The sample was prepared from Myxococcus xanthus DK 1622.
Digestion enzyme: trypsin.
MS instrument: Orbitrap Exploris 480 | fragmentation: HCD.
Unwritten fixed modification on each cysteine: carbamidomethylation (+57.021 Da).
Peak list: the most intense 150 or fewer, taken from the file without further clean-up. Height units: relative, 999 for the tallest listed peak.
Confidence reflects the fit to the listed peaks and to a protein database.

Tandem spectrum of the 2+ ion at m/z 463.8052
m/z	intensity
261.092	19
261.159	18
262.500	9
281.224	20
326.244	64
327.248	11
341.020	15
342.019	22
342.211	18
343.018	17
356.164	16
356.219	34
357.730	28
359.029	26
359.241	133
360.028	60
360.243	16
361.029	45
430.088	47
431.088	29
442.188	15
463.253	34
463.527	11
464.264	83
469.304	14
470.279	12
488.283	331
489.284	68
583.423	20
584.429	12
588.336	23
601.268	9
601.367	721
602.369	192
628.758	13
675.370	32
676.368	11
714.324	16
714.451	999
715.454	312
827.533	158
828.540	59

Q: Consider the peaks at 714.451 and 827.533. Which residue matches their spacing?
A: The gap amounts to 113.082; the matching residue is leucine or isoleucine (L/I) at residue mass 113.084.

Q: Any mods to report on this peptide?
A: No modification to report.

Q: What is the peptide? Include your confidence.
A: VLILEIAR
Probability: 99%
Alternatives: none

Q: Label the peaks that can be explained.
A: 326.244 (b3); 327.248 (b3 13C); 342.211 (y3-NH3); 356.219 (int ILE); 357.730 (y6²⁺); 359.241 (y3); 360.243 (y3 13C); 469.304 (int LILE); 488.283 (y4); 489.284 (y4 13C); 601.367 (y5); 602.369 (y5 13C); 714.451 (y6); 715.454 (y6 13C); 827.533 (y7); 828.540 (y7 13C)

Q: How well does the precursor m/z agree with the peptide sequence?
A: The error is -0.2 ppm relative to the theoretical m/z of 463.8053.